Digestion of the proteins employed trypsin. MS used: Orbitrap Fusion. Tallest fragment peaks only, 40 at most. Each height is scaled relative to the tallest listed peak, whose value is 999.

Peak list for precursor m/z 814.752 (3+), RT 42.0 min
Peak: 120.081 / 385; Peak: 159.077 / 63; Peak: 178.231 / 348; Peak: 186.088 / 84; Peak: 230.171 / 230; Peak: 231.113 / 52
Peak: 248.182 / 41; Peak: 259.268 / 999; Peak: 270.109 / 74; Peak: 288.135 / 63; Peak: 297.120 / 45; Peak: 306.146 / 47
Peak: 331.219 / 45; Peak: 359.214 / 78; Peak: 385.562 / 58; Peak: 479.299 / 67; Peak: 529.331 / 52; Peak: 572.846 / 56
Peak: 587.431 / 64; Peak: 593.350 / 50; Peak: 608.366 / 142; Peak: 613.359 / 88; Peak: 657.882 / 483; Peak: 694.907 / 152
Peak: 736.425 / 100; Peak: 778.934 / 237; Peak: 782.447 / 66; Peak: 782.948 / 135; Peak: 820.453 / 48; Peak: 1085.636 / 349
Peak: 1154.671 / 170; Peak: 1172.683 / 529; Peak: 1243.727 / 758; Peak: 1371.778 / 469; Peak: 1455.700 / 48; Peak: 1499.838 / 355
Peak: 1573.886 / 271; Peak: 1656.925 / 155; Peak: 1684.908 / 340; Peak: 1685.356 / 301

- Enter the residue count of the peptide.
  Residues: 19.

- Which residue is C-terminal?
  The residue is serine (S).

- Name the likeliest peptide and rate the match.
  [TMT6plex]-K[TMT6plex]QNQQSAAGQGQFGTEFAS
ID confidence: 0.99

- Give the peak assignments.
  imm(F) (120.081); y2-H2O (159.077); int. GQ (186.088); intact tag (230.171); y3-H2O (306.146); b4++ (479.299); b1 (587.431); b7-H2O++ (613.359); b8++ (657.882); b11++ (778.934); b6-H2O (1154.671); b6 (1172.683); b7 (1243.727); b9 (1371.778); b10 (1499.838); a12 (1656.925); b12 (1684.908)

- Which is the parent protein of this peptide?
  Small, acid-soluble spore protein gamma-type (P84585), residues 42 to 60; number of other genes with the same peptide: 2.

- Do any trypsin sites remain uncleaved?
  Missed cleavage count: 1; located after K1.